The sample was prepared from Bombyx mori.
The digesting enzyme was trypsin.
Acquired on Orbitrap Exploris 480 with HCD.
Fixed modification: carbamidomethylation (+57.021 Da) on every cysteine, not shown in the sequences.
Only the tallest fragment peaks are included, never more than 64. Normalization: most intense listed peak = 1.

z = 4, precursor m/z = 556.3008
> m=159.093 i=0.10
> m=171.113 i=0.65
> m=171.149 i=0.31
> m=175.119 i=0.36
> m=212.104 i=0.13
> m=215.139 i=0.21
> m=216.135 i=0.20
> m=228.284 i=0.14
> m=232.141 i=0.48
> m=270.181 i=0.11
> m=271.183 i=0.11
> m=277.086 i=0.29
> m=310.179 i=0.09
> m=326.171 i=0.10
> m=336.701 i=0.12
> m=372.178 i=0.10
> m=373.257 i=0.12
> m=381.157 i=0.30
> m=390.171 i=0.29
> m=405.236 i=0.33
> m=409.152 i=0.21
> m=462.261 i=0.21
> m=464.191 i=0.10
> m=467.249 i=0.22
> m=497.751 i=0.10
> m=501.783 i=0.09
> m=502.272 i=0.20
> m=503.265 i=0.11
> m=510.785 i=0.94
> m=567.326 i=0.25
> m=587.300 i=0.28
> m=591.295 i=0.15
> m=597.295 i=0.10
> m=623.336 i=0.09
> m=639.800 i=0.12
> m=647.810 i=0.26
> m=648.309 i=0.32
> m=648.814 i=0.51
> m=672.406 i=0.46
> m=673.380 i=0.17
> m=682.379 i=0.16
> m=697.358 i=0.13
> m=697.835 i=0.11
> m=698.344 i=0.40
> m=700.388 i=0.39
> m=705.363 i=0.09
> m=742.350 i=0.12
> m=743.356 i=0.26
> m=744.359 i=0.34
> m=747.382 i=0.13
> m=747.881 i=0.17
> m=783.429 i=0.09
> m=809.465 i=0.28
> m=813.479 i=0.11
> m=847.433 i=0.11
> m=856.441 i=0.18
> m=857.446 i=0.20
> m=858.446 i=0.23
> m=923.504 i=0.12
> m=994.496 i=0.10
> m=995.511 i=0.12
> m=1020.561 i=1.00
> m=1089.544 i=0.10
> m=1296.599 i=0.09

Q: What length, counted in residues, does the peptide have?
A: 19 residues.

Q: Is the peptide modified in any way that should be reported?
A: Yes - oxidation on M8.

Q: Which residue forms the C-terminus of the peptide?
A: Residue: arginine (R).

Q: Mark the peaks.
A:
ion	m/z
y1 +R	175.119
y3 +VV	373.257
y6 +DAL	672.406
y7 +H	809.465
y7^2+	405.236
y8 +N	923.504
y8^2+	462.261
y9 +P	1020.561
y9^2+	510.785
y10^2+ +I	567.326
y12^2+ +M[Oxidation]E	705.363
b5	587.300
b6 +L	700.388
b7 +L	813.479
b9 +M[Oxidation]E	1089.544
y9-H2O^2+	501.783
y9-NH3^2+	502.272
y11-NH3^2+	623.336
b6-H2O	682.379
EEL internal	372.178
LM[Oxidation]E internal	390.171
PNHD internal	464.191
PNHDAL internal	648.309

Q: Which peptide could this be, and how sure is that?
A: ISKEELLM[Oxidation]EIPNHDALVVR [firm]

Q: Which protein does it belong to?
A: D-3-phosphoglycerate dehydrogenase (bmphgdh, H9JRZ9), residues 140 to 158; number of other genes with the same peptide: 1.